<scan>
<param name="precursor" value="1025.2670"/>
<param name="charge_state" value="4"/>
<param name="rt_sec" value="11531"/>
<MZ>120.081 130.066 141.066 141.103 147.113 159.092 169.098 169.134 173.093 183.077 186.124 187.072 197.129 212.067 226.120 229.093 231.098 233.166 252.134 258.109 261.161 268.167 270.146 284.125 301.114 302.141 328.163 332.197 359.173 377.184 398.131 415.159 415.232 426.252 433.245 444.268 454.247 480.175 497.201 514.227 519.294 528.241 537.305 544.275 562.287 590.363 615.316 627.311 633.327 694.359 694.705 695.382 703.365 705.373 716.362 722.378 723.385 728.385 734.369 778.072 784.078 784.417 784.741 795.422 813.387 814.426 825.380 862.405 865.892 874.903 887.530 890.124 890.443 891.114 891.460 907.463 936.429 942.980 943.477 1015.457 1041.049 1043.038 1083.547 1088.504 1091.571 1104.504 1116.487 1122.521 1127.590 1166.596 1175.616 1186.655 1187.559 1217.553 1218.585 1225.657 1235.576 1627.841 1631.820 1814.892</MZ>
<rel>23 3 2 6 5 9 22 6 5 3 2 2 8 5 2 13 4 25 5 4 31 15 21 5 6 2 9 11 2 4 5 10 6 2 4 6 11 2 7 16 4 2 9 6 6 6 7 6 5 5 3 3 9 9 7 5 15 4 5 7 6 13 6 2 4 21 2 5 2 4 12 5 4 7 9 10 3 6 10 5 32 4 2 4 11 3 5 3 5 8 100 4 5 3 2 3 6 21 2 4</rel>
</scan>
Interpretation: LFATEATSDWLNAN(deam)NVPATPVAWPSQEGQNPSLSSIRK [very weak, 35%]; else LFATEATSDWLN(deam)ANNVPATPVAWPSQEGQNPSLSSIRK [very weak, 35%]; else LFATEATSDWLNANN(deam)VPATPVAWPSQEGQNPSLSSIRK [very weak, 25%]
The site of the modification is ambiguous.
From protein: Carbamoyl-phosphate synthase [ammonia], mitochondrial (CPS1, P31327)
Precursor neutral mass: 4097.039 Da
Peak labels under the best match: 147.11 [y1]; 590.36 [y5]; 887.53 [y8]; 444.27 [y8++]; 1186.66 [y11]; 722.38 [y13++]; 1627.84 [y15]; 814.43 [y15++]; 907.46 [y16++]; 942.98 [y17++]; 1041.05 [y19++]; 694.36 [y19+++]; 1091.57 [y20++]; 1175.62 [y22++]; 784.08 [y22+++]; 261.16 [b2]; 332.20 [b3]; 433.25 [b4]; 562.29 [b5]; 633.33 [b6]; 734.37 [b7]; 936.43 [b9]; 1122.52 [b10]; 1235.58 [b11]; 1166.60 [y22-H2O++]; 415.23 [b4-H2O]; 544.28 [b5-H2O]; 615.32 [b6-H2O]; 716.36 [b7-H2O]; 1104.50 [b10-H2O]; 233.17 [a2]; 141.10 [PA-CO internal]; 169.10 [PA internal]; 169.13 [VP-CO internal]; 173.09 [AT internal]; 187.07 [AN(deam) internal]; 197.13 [VP internal]; 231.10 [TE internal]; 252.13 [PAT-H2O internal]; 258.11 [QE internal]; 268.17 [VPA internal]; 270.15 [PAT internal]; 301.11 [NAN(deam) internal]; 415.16 [NAN(deam)N internal]; 454.25 [PVAW internal]; 537.31 [PATPVA internal]; 120.08 [F immonium]; 159.09 [W immonium]; 784.42 [y22+++ isotope]; 943.48 [y17++ isotope]

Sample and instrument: The material is from Homo sapiens. Proteins were cut into peptides with trypsin. Fragmented by HCD.